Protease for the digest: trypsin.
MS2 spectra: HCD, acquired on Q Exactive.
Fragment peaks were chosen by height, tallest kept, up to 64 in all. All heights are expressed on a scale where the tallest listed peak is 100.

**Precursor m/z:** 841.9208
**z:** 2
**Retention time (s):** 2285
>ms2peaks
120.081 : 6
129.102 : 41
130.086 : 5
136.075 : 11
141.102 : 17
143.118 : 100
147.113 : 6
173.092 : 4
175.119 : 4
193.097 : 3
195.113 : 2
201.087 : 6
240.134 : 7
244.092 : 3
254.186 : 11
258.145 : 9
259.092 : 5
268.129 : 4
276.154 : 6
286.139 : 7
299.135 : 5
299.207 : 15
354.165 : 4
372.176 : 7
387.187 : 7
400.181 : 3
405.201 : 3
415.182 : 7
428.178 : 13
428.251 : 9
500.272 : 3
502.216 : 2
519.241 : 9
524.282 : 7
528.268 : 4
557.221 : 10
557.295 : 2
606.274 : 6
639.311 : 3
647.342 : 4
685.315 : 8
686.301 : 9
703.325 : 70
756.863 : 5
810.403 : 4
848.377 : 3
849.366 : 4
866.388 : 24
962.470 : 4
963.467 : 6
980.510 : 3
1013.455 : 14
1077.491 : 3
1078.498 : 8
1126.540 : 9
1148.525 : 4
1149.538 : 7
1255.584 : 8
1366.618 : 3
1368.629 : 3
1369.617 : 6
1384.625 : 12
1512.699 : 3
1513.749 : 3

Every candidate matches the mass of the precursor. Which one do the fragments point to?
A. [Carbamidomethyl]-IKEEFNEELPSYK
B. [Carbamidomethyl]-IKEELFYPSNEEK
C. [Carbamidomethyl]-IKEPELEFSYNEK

B = [Carbamidomethyl]-IKEELFYPSNEEK. The number of matched b and y ions is 9 for A, 16 for B and 8 for C.

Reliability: probable, 90%
Peak identities: a1 at 143.118, y6 at 703.325, y1-H2O at 129.102, y7 at 866.388, b2 at 299.207, y8 at 1013.455, internal PSNE at 428.178, y11 at 1384.625, imm Y at 136.075, internal PSNEE at 557.221, y9 at 1126.540, y6-NH3 at 686.301, y2-H2O at 258.145, y4 at 519.241, b3 at 428.251, y10 at 1255.584, y6-H2O at 685.315, y3-H2O at 387.187, internal EEL at 372.176, imm F at 120.081, y2 at 276.154, y5 at 606.274, y1 at 147.113, internal PSN at 299.135, y12^2 at 756.863, y1-NH3 at 130.086, internal EE at 259.092, y7-NH3 at 849.366, internal EEL-H2O at 354.165, internal NE at 244.092, y11-H2O at 1366.618, internal KEEL at 500.272, b7 at 980.510, y3 at 405.201, y7-H2O at 848.377, y4-NH3 at 502.216, b4 at 557.295